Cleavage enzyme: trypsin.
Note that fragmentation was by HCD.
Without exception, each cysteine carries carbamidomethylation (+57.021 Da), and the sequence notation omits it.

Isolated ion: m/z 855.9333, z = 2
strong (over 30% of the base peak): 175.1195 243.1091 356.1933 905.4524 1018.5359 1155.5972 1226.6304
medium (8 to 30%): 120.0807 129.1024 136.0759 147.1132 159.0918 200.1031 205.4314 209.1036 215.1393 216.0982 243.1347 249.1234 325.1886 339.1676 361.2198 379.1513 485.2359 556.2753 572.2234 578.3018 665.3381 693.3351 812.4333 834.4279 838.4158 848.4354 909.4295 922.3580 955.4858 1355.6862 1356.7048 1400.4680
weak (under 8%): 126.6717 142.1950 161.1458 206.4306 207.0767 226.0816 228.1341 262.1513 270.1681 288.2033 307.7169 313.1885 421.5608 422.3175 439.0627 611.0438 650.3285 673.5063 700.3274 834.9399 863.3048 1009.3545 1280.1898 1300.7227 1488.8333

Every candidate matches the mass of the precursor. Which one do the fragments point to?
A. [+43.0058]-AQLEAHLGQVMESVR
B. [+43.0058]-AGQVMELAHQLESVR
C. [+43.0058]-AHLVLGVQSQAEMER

A. Looking at matched b and y ions, we get 14 for A, 2 for B and 1 for C.

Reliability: 99%
Marked peaks:
ion	m/z
y1	175.12
y3	361.22
y7	848.44
y8	905.45
y9	1018.54
y10	1155.60
y10++	578.30
y11	1226.63
y12	1355.69
b2	243.11
b3	356.19
b4	485.24
b5	556.28
b6	693.34
b2-NH3	226.08
b3-NH3	339.17
a6	665.34
internal-AH	209.10
internal-LE-CO	215.14
internal-QV	228.13
internal-LE	243.13